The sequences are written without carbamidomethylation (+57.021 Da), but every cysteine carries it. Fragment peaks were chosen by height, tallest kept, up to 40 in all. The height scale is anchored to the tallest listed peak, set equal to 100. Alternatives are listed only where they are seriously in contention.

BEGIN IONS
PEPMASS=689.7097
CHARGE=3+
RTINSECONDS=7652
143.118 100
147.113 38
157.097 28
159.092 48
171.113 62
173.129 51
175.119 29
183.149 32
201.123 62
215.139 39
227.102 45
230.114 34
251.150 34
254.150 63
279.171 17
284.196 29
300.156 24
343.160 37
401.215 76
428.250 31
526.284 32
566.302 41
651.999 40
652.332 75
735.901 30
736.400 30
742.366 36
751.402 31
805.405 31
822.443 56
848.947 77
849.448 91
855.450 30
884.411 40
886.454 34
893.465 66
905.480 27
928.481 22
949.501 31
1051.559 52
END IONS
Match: GILSPELQNFLLHDLTEK
Probability correct: 0.90
PTMs: none
Theoretical neutral mass: 2066.1048 Da
Intensity explained: 30%
Bond coverage: 7 of 17
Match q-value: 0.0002
From protein: Anaphase-promoting complex subunit 4 (NEMVEDRAFT_v1g131737, A7SU03)
Residues: 312-329
Protein's organism: Nematostella vectensis
Fragment assignments:
143.12 a2
147.11 y1
171.11 b2
284.20 b3
735.90 y12^2
736.40 y12^2 13C
742.37 y6
848.95 y14^2
849.45 y14^2 13C
855.45 y7

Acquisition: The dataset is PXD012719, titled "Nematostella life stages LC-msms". Organism(s): Nematostella vectensis. The protein sample was treated with trypsin for digestion. Tandem mass spectra were obtained on Q Exactive by means of HCD fragmentation.